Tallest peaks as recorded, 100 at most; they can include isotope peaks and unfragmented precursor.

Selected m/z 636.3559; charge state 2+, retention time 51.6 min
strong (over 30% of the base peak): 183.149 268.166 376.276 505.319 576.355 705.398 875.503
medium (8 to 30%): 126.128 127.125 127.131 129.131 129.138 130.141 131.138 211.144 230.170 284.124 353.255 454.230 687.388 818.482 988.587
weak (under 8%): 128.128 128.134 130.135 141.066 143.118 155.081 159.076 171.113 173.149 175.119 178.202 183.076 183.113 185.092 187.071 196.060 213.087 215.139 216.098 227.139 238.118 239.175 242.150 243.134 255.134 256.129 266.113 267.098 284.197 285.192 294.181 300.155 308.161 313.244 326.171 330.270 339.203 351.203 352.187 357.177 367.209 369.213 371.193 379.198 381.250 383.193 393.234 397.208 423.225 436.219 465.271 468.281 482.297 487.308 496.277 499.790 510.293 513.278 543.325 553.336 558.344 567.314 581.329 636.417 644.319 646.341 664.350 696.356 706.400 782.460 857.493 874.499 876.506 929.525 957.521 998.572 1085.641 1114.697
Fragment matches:
ion	m/z
y1 +K[+229.1629]	376.276
y2 +E	505.319
y3 +A	576.355
y4 +E	705.398
y5 +L	818.482
y6 +G	875.503
y7 +L	988.587
y8 +P	1085.641
y8 2+	543.325
b2 +AD	187.071
b3 +P	284.124
b4 +L	397.208
b5 +G	454.230
b6 +L	567.314
b7 +E	696.356
y2-H2O	487.308
y3-H2O	558.344
y4-H2O	687.388
y6-H2O	857.493
b3-H2O	266.113
b4-H2O	379.198
b5-H2O	436.219
a2	159.076
a3	256.129
a4	369.213
internal LG-CO	143.118
internal LG	171.113
internal PL-CO	183.149
internal DP-CO	185.092
internal PL	211.144
internal DP	213.087
internal LE-CO	215.139
internal LE	243.134
internal PLG	268.166
internal LGL	284.197
internal GLE	300.155
internal DPL	326.171
internal GLEA	371.193
internal PLGL	381.250
internal DPLG	383.193
internal PLGLE	510.293
internal PLGLEA	581.329
intact tag	230.170
tag reporter	126.128
tag reporter	127.125
tag reporter	127.131
tag reporter	128.128
tag reporter	128.134
tag reporter	129.131
tag reporter	129.138
tag reporter	130.135
tag reporter	130.141
tag reporter	131.138
y4 isotope	706.400
y6 isotope	876.506
Top candidate: ADPLGLEAEK[+229.1629], very high, 99%
Modified residues: a TMT 6/10/11-plex tag on K10 | Chemical formula: C53[13C]4H95N12[15N]O19 | Precursor error: +0.1 ppm | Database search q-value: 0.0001 | Protein: Cytosolic 10-formyltetrahydrofolate dehydrogenase (Aldh1l1, Q8R0Y6) | Species: Mus musculus | Order taken from the database: A1-D2

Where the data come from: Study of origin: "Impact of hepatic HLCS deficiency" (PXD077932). Sample: Mus musculus. Conditions of this sample: run type: fraction series; material: liver; genotype: Hlcs floxed; time: 24 h fasted; tmt mix: eGFP-injected control and iCre-injected Hlcs liver knockout; fraction: 8. The proteins had been digested by trypsin. Acquisition details: instrument Orbitrap Fusion Lumos, fragmentation HCD.